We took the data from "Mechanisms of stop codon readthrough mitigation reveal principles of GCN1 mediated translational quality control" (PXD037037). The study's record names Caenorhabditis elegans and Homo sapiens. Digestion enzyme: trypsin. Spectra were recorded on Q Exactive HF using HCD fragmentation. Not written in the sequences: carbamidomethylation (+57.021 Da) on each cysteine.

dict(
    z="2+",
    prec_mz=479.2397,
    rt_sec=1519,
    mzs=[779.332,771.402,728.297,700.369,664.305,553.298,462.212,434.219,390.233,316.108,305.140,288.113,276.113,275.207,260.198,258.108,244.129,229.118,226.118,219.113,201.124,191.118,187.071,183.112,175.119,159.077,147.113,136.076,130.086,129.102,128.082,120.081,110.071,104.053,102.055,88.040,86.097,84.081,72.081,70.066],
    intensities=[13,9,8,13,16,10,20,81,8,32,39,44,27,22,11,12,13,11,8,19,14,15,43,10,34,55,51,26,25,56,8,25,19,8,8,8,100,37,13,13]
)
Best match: DAAFYDKK, secure, 99%
Formula: C44H64N10O14; Precursor error: +4.7 ppm; Matched intensity: 41%; Bond coverage: 6 of 7; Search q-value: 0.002; Protein: Protein LSM14 homolog car-1 (car-1, Q9XW17); Location: 225-232; Taxon: Caenorhabditis elegans; Order not fixed by the main ion series: D1-A2
Peaks accounted for: y_1 (147.113) | y_2 (275.207) | y_3 (390.233) | y_4 (553.298) | y_5 (700.369) | y_6 (771.402) | b_2 (187.071) | b_3 (258.108) | y_1-H2O (129.102) | y_1-NH3 (130.086) | a_1 (88.040) | a_2 (159.077) | immonium K-NH3 (84.081) | immonium F (120.081) | immonium Y (136.076)